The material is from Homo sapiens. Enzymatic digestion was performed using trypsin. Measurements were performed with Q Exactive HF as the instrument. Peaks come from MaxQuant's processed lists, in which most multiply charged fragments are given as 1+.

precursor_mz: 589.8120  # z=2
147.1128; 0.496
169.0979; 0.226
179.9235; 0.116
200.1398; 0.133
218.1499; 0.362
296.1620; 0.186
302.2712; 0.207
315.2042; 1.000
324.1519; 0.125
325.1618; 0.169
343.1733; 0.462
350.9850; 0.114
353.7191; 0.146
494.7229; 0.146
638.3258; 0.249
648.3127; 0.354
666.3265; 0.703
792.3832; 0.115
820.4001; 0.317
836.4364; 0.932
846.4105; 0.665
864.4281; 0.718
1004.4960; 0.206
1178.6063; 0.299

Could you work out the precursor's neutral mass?
M = (m/z − 1.00728) × 2 = 1177.609 Da.

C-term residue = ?
Lysine, symbol K.

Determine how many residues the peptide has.
It has 11 residues.

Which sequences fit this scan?
1. EGRPPEPTPAK (confidence 0.99)

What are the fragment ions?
[(147.1128, "y1"), (169.0979, "int PA"), (200.1398, "y2-H2O"), (218.1499, "y2"), (296.1620, "int PTP"), (315.2042, "y3"), (325.1618, "b3-H2O"), (343.1733, "b3"), (638.3258, "a6"), (648.3127, "b6-H2O"), (666.3265, "b6"), (846.4105, "b8-H2O"), (864.4281, "b8")]

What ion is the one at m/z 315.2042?
Ion y3 is the peak at m/z 315.2042: the last 3 residues (PAK), charge 1+.

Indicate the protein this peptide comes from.
Serine/arginine repetitive matrix protein 2 (SRRM2, Q9UQ35), residues 2592 to 2602.

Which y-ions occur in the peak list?
y1, y2 and y3.